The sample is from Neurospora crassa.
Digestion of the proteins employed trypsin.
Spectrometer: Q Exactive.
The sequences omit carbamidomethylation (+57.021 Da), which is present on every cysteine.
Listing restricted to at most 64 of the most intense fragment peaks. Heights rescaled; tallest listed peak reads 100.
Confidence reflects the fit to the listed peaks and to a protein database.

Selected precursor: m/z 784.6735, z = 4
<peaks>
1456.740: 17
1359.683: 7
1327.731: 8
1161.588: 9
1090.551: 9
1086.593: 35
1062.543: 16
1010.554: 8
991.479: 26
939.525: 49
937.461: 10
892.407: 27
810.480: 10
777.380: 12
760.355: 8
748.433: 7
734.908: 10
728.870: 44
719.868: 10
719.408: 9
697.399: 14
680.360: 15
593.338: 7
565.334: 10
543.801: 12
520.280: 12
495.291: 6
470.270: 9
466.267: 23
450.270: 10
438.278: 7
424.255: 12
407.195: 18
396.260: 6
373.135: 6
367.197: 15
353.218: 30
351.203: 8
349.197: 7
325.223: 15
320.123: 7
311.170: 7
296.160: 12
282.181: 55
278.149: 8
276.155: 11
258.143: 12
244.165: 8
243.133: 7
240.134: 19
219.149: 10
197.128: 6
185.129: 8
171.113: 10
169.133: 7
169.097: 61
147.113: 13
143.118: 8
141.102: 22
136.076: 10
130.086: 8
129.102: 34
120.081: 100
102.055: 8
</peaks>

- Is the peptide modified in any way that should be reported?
  No, none to report.

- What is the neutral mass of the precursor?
  It comes to 3134.665 Da, via (m/z − 1.00728) × 4.

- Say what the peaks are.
  147.11 y(1) +K, 276.16 y(2) +E, 407.20 y(3) +M, 520.28 y(4) +L, 777.38 y(6) +QE, 892.41 y(7) +D, 991.48 y(8) +V, 1090.55 y(9) +V, 1161.59 y(10) +A, 1359.68 y(12) +PT, 1456.74 y(13) +P, 728.87 y(13)^2+, 697.40 b(7), 810.48 b(8) +L, 939.53 b(9) +E, 470.27 b(9)^2+, 1086.59 b(10) +F, 543.80 b(10)^2+, 593.34 b(11)^2+ +V, 1327.73 b(13) +AA, 129.10 y(1)-H2O, 130.09 y(1)-NH3, 258.14 y(2)-H2O, 760.36 y(6)-NH3, 719.87 y(13)-H2O^2+, 495.29 b(5)-NH3, 141.10 int AP-CO, 143.12 int VA-CO, 169.10 int AP, 171.11 int VA, 185.13 int AL, 240.13 int AAP, 243.13 int LE, 278.15 int PPT-H2O, 282.18 int PAL, 296.16 int PPT, 311.17 int AAPA, 353.22 int APAL, 367.20 int APPT, 373.14 int DQE, 450.27 int PALAP, 466.27 int PPTAV, 565.33 int PPTAVV, 102.06 imm(E), 120.08 imm(F)

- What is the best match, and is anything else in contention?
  {"KLVGNNALEFVAAPALAPPTAVVDQELMEK": "confident"}

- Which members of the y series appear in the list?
  y1, y2, y3, y4, y6, y7, y8, y9, y10, y12 and y13.

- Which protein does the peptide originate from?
  GTP-binding nuclear protein GSP1/Ran (ran, Q7RVL0), residues 164 to 193.

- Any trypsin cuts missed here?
  The count is 1, after K1.

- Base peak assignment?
  m/z 120.081: imm(F), the immonium ion of phenylalanine.